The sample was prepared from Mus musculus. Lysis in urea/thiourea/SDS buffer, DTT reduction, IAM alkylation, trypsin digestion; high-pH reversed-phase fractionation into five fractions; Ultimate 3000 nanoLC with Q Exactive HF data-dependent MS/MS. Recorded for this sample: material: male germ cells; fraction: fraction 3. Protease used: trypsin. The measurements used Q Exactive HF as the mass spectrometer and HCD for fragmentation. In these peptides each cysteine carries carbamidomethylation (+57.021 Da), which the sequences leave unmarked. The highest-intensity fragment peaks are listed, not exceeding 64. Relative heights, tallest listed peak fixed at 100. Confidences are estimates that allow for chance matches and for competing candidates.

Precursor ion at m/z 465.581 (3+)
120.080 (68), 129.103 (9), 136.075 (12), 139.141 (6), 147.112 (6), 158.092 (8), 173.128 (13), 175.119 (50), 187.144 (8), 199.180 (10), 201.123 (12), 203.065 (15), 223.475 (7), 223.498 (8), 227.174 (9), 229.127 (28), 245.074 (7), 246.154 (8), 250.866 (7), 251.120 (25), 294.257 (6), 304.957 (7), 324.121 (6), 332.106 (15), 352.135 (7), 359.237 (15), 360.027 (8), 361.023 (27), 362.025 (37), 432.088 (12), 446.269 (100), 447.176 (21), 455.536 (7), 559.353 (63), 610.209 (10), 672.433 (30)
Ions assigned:
mz,ion
175.119,y1 +R
246.154,y2 +A
359.237,y3 +L
446.269,y4 +S
559.353,y5 +L
672.433,y6 +L
610.209,b5
158.092,y1-NH3
229.127,y2-NH3
251.120,a2
173.128,int LS-CO
199.180,int IL-CO
201.123,int LS
203.065,int SD
227.174,int IL
245.074,int DE
332.106,int SDE
120.080,immonium F
Assignment: MFSDEILLSLAR (almost certain, 99%)
Molecular formula: C62H103N15O19S | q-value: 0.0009 | From protein: Protein O-glucosyltransferase 3 (Poglut3, G5E897) | Residues: 212-223 | Protein's organism: Mus musculus | Precursor neutral mass: 1393.721 Da | Residues the ladder does not order: M1-E5